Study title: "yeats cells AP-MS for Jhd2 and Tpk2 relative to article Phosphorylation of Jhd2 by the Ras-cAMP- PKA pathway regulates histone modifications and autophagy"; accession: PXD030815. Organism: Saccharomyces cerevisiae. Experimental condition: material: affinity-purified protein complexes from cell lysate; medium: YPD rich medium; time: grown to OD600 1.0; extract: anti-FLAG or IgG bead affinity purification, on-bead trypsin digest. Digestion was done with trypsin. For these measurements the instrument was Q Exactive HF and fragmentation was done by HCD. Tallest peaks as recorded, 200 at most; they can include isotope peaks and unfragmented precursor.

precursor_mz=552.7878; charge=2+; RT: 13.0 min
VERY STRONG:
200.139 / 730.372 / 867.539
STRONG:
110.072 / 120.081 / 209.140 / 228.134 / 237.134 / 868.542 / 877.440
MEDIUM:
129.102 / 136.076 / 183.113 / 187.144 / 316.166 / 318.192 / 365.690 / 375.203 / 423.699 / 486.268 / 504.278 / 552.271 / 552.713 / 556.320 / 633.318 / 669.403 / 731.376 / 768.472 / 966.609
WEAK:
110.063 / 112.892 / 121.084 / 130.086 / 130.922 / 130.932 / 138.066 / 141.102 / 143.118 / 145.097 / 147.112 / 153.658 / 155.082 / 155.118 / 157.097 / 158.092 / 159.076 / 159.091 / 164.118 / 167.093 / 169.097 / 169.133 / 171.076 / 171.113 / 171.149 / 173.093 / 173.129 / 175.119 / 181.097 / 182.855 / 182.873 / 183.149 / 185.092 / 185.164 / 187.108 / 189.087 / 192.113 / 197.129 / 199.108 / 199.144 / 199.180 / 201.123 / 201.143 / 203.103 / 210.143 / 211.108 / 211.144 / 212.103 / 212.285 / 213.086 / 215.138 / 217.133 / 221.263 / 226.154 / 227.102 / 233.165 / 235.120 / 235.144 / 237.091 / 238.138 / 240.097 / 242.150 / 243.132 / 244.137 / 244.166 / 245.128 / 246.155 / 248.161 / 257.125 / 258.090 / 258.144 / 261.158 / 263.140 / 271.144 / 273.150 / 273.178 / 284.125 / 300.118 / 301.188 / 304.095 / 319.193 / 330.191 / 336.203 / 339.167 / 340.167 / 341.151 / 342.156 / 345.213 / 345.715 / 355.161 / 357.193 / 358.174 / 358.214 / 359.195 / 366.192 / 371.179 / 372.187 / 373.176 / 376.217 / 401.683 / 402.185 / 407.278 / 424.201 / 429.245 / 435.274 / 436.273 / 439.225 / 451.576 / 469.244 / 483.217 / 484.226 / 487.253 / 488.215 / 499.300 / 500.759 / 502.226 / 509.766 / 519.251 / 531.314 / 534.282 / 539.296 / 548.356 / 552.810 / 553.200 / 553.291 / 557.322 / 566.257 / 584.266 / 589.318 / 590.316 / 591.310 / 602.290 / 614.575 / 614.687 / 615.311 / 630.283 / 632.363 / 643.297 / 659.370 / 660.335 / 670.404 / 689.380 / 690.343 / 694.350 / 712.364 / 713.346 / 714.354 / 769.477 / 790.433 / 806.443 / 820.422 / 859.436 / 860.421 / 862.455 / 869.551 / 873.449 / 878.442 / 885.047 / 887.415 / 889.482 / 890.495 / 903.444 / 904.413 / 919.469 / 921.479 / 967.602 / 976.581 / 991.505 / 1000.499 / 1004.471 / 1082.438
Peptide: NLFPEQQTK
Certainty: confident, 99%
Mods: none | Precursor error: -0.1 ppm | Intensity explained: 40% | Bond coverage: 7 of 8 | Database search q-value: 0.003 | Protein match: Large ribosomal subunit protein eL6B (RPL6B, P05739) | Protein positions: 120-128 | Termini: one end was not made by the enzyme
Assigned peaks:
mz,ion
120.081,imm(F)
121.084,imm(F)+i
129.102,y1-H2O
130.086,y1-NH3
147.112,y1
199.108,int. PE-CO
200.139,a2
201.143,a2+i
211.108,b2-NH3
217.133,int. FP-CO
227.102,int. PE
228.134,b2
233.165,int. LF-CO
245.128,int. FP
248.161,y2
257.125,int. QQ
261.158,int. LF
355.161,int. PEQ
357.193,b3-H2O
358.174,b3-NH3
358.214,int. LFP
359.195,y3-NH3
365.690,y6²⁺
366.192,y6²⁺+i
375.203,b3
376.217,y3
439.225,y7²⁺
483.217,int. PEQQ
486.268,y4-H2O
487.253,y4-NH3
502.226,int. FPEQ
504.278,y4
584.266,b5-NH3
615.311,y5-H2O
633.318,y5
712.364,y6-H2O
713.346,y6-NH3
714.354,y6-NH3+i
730.372,y6
731.376,y6+i
859.436,y7-H2O
860.421,y7-NH3
877.440,y7
878.442,y7+i